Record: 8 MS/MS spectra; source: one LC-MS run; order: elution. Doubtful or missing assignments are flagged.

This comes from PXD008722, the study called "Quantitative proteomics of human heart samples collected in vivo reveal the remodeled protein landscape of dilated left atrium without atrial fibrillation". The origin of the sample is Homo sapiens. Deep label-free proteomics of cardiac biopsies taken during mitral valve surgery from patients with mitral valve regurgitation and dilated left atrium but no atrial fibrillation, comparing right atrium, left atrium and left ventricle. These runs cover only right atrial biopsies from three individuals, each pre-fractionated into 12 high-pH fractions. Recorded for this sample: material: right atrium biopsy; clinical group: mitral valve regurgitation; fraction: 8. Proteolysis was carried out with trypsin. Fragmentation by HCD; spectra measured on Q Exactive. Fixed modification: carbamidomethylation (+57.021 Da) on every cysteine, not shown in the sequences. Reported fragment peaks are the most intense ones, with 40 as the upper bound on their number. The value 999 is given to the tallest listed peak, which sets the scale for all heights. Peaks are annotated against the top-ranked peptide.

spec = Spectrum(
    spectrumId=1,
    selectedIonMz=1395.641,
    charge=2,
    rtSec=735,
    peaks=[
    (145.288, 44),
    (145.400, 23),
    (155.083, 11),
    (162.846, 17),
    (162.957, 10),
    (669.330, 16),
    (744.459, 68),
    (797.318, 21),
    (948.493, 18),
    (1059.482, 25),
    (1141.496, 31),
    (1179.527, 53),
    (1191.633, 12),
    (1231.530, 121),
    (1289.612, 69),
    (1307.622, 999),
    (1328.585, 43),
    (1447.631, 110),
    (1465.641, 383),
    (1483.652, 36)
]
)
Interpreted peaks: no assignments
Interpretation: unidentified

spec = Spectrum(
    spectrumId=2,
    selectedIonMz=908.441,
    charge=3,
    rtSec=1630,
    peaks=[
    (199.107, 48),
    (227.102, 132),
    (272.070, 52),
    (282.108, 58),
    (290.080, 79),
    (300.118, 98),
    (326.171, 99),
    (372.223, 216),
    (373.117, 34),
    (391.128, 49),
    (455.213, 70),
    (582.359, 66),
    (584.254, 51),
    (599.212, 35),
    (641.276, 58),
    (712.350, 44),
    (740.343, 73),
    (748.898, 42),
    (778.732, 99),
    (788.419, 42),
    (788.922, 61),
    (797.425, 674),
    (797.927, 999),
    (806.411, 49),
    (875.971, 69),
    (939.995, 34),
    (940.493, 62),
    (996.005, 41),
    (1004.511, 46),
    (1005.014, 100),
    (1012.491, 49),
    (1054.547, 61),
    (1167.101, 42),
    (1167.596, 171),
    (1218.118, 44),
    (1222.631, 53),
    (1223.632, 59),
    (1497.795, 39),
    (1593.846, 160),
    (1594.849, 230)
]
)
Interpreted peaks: 372.22 = y4, 582.36 = y6 +PI, 748.90 = y14(2+), 1593.85 = y15 +P, 797.43 = y15(2+), 940.00 = y18(2+) +EGV, 1004.51 = y19(2+) +E, 1167.10 = y22(2+) +PEV, 290.08 = b2 +EC, 391.13 = b3 +T, 788.42 = y15-H2O(2+), 996.01 = y19-NH3(2+), 272.07 = b2-H2O, 373.12 = b3-H2O, 599.21 = b5-H2O, 326.17 = int(PEV), 455.21 = int(PEVE), 584.25 = int(PEVEE), 641.28 = int(PEVEEG), 788.92 = y15-H2O(2+) M+1, 797.93 = y15(2+) M+1, 940.49 = y18(2+) M+1, 1005.01 = y19(2+) M+1, 1594.85 = y15 M+1
Interpretation: ECTPEVEEGVPPTSDEEKKPIPGAK, probability 90%

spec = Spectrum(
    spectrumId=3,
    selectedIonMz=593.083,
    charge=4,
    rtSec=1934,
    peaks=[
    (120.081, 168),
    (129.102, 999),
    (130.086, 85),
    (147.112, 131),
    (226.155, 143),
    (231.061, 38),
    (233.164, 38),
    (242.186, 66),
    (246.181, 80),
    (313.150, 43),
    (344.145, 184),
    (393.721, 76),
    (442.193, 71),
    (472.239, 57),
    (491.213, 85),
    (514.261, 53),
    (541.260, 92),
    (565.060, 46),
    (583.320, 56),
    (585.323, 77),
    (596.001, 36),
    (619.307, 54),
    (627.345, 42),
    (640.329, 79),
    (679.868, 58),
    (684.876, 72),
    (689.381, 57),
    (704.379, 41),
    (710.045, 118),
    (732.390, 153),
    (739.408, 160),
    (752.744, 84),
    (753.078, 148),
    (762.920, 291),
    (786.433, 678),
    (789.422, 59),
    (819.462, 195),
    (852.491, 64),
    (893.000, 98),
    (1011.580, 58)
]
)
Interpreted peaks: 147.11 = y1 +K, 246.18 = y2 +V, 689.38 = y6, 786.43 = y7 +P, 393.72 = y7(2+), 1011.58 = y9 +PK, 684.88 = y12(2+) +KDN, 762.92 = y14(2+) +GV, 819.46 = y15(2+) +L, 893.00 = y16(2+) +F, 710.05 = y19(3+) +DDL, 752.74 = y20(3+) +K, 242.19 = b2 +LK, 472.24 = b4 +DD, 585.32 = b5 +L, 732.39 = b6 +F, 679.87 = b12(2+), 129.10 = y1-H2O, 130.09 = y1-NH3, 226.16 = int(PK), 231.06 = int(DD), 313.15 = int(PSQ), 344.15 = int(DDL), 442.19 = int(PSQE), 491.21 = int(DDLF), 541.26 = int(PSQEV), 640.33 = int(PSQEVV), 120.08 = Imm-F, 753.08 = y20(3+) M+1
Interpretation: LKDDLFLGVKDNPKPSQEVVK, probability 99%

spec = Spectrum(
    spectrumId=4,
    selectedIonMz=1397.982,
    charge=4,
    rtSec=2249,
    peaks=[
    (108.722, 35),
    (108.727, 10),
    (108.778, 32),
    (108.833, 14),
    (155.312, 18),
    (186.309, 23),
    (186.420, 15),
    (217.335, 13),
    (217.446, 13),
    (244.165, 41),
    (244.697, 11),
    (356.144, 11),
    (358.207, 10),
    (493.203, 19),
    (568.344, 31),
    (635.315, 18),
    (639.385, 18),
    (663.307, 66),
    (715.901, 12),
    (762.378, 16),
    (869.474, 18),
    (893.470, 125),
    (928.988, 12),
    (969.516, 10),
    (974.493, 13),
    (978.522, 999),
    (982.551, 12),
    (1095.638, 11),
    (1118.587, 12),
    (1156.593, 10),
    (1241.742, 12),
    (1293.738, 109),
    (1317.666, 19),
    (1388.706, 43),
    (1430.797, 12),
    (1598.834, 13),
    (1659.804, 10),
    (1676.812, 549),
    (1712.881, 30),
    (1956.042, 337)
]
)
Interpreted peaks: no assignments
Interpretation: unidentified

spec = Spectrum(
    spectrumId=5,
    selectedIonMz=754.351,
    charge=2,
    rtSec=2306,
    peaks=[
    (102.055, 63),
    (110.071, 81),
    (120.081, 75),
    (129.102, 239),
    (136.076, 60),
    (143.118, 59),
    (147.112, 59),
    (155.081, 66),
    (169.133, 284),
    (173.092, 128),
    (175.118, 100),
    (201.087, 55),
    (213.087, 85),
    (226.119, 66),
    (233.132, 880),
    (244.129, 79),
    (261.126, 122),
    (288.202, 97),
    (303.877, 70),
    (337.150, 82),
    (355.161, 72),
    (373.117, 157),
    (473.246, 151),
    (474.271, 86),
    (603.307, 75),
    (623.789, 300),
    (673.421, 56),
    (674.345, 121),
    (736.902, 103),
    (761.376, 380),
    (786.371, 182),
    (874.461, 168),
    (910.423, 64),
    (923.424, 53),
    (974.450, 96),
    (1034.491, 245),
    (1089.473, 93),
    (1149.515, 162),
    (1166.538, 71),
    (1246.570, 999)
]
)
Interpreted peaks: no assignments
Interpretation: none found

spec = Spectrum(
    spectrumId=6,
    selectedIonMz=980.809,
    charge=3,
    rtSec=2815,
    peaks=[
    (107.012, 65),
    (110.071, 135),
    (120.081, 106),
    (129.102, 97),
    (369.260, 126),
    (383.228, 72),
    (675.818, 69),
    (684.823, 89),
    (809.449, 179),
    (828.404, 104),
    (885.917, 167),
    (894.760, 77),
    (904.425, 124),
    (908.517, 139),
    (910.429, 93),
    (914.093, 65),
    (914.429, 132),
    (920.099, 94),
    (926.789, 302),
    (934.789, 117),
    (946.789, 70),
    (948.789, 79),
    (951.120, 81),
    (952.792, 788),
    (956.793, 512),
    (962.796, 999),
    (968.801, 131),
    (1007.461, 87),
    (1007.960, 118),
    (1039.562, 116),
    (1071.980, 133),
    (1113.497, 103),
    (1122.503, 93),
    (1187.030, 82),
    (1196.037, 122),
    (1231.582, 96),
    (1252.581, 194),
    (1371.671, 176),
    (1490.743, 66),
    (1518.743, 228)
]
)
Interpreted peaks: no assignments
Interpretation: unknown

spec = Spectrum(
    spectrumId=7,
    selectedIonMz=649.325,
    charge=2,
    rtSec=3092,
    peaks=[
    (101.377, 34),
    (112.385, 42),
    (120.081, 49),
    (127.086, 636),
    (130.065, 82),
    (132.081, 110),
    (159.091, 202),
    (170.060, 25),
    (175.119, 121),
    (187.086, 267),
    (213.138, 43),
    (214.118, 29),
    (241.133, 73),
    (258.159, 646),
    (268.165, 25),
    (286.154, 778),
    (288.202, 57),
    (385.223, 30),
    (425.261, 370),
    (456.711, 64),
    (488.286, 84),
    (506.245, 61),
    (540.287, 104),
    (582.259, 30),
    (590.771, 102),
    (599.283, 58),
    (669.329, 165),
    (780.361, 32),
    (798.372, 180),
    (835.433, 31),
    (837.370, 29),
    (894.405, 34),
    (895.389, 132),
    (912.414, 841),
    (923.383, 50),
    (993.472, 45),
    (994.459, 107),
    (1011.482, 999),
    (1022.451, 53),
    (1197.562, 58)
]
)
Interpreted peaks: 488.29 = y4, 835.43 = y7 +FAE, 120.08 = Imm-F
Interpretation: ESVFFAEPPFK, probability 30%; alternatively none of these, probability 70%

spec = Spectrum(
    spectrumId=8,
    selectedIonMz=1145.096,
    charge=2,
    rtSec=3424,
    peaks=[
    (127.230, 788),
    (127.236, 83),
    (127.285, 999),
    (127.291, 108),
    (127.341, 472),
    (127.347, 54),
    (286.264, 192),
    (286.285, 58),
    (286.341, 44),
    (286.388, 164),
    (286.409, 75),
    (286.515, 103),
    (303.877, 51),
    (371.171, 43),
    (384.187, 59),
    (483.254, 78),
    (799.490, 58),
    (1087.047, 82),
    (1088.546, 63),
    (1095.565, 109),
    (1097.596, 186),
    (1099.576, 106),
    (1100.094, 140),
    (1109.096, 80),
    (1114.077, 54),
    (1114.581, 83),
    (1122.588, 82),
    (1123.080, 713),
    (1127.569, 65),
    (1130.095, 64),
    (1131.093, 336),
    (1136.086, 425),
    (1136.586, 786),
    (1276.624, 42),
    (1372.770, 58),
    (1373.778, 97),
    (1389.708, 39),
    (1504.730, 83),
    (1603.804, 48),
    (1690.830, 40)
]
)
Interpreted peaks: no assignments
Interpretation: no confident match